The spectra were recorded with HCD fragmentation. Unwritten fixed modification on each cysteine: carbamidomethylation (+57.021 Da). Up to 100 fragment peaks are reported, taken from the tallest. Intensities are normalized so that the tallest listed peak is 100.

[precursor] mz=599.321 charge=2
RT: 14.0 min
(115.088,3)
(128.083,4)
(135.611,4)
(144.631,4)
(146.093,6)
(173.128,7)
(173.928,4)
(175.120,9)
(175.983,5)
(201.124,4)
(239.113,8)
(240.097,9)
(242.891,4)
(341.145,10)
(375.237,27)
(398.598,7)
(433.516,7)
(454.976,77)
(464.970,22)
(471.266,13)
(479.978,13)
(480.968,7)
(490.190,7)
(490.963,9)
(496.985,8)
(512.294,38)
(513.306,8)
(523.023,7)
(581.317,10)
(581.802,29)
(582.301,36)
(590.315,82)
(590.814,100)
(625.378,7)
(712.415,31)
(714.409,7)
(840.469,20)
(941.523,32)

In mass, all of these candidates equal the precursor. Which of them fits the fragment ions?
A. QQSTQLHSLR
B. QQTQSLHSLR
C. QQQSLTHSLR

B

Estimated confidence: almost certain
Peak annotations: 175.120: y1+, 375.237: y3+, 512.294: y4+, 625.378: y5+, 712.415: y6+, 840.469: y7+, 941.523: y8+, 471.266: y8++, 239.113: b2-H2O+, 240.097: b2-NH3+, 341.145: b3-NH3+, 590.315: parent-H2O++, 590.814: parent-NH3++, 173.128: int SL-CO, 201.124: int SL